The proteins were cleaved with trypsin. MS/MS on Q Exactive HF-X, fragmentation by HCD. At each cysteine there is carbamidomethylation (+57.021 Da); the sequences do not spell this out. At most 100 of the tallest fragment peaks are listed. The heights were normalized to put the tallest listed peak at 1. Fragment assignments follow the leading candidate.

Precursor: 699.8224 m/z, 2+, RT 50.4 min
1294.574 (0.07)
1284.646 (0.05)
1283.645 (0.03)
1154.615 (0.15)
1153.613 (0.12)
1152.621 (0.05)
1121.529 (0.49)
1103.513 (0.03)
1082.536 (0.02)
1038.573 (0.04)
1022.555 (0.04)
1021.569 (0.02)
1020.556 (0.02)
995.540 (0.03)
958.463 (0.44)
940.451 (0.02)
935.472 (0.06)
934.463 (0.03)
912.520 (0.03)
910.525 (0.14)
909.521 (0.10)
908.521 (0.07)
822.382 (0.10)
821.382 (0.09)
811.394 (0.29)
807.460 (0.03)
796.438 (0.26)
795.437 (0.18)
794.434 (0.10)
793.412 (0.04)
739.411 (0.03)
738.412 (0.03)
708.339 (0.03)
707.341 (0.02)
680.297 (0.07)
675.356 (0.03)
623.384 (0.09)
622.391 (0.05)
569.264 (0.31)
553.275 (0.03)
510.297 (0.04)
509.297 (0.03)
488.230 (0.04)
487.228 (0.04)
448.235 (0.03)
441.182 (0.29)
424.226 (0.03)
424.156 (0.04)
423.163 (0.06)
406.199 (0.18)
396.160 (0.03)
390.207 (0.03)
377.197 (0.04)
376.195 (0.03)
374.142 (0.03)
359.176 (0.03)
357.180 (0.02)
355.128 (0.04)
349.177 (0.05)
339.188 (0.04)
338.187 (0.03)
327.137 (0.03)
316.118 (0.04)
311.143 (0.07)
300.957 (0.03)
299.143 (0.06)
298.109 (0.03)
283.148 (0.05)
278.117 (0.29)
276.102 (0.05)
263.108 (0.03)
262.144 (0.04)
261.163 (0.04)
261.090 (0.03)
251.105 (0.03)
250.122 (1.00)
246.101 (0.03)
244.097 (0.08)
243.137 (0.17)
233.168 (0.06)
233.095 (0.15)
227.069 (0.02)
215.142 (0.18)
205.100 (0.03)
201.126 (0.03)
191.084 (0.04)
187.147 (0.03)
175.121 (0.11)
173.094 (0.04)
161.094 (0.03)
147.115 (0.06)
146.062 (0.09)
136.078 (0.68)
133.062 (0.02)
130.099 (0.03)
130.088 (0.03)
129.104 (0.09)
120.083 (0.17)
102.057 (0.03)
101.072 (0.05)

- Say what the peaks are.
  147.115 [y1], 262.144 [y2], 349.177 [y3], 406.199 [y4], 569.264 [y5], 811.394 [y7], 958.463 [y8], 1121.529 [y9], 278.117 [b2], 441.182 [b3], 129.104 [y1-H2O], 130.088 [y1-NH3], 680.297 [y6-H2O], 940.451 [y8-H2O], 1103.513 [y9-H2O], 261.090 [b2-NH3], 424.156 [b3-NH3], 250.122 [a2], 215.142 [LE-CO internal], 233.168 [FL-CO internal], 243.137 [LE internal], 261.163 [FL internal], 283.148 [YF-CO internal], 299.143 [YY-CO internal], 311.143 [YF internal], 327.137 [YY internal], 390.207 [FLE internal], 424.226 [YFL internal], 553.275 [YFLE internal], 102.057 [immonium E], 120.083 [immonium F], 136.078 [immonium Y]

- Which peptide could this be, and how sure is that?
  NYYFLEYGSDK
Est. probability: 99%
Other contenders: none found

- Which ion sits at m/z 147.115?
  The peak at m/z 147.115 comes from y1, that is, the last residue (K), charge 1+.

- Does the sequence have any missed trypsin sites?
  There are none.